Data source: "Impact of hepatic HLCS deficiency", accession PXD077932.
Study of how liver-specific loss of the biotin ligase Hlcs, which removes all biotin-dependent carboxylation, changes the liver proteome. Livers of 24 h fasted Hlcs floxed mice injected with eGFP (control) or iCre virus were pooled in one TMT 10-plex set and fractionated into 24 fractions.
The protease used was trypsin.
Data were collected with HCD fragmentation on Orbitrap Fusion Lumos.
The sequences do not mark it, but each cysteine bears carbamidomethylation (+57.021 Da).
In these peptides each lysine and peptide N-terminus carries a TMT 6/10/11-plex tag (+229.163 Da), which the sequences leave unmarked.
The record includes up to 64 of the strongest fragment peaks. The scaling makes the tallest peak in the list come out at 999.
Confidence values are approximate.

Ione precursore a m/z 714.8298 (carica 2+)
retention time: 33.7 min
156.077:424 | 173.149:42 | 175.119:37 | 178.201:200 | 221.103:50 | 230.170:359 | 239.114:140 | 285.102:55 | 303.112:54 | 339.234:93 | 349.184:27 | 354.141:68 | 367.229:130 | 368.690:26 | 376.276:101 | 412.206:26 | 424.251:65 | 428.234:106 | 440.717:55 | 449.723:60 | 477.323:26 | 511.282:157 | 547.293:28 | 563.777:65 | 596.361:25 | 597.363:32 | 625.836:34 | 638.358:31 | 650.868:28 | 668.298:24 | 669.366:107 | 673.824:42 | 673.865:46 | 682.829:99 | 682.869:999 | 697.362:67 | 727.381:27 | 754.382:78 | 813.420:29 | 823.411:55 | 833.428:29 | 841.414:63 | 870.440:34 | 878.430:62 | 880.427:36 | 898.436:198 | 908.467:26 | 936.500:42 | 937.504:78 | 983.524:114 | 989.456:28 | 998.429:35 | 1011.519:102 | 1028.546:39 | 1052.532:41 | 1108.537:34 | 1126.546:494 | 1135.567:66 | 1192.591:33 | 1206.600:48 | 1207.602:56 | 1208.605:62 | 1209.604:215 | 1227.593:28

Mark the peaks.
y1 (156.077) | cleaved tag (230.170) | y2-CH4SO (239.114) | y2-H2O (285.102) | y2 (303.112) | a1 (339.234) | y3-CH4SO (354.141) | b1 (367.229) | b5-H2O(2+) (368.690) | b6-H2O(2+) (412.206) | b2 (424.251) | b7-H2O(2+) (440.717) | b7(2+) (449.723) | b3 (511.282) | b9(2+) (563.777) | y7-CH4SO (668.298) | a4 (669.366) | parent-CH4SO(2+) (682.829) | b4 (697.362) | b5 (754.382) | a6 (813.420) | b6-H2O (823.411) | b6 (841.414) | a7 (870.440) | b7-H2O (880.427) | b7 (898.436) | a8 (983.524) | y10-CH4SO (998.429) | b8 (1011.519) | b9-H2O (1108.537) | b9 (1126.546)

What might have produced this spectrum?
HGSWGSGLDM[+15.9949]H
Conf.: 99%
Alternative assignments: none

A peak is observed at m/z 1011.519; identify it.
m/z 1011.519 corresponds to b8, i.e. the first 8 residues (HGSWGSGL), charge 1+.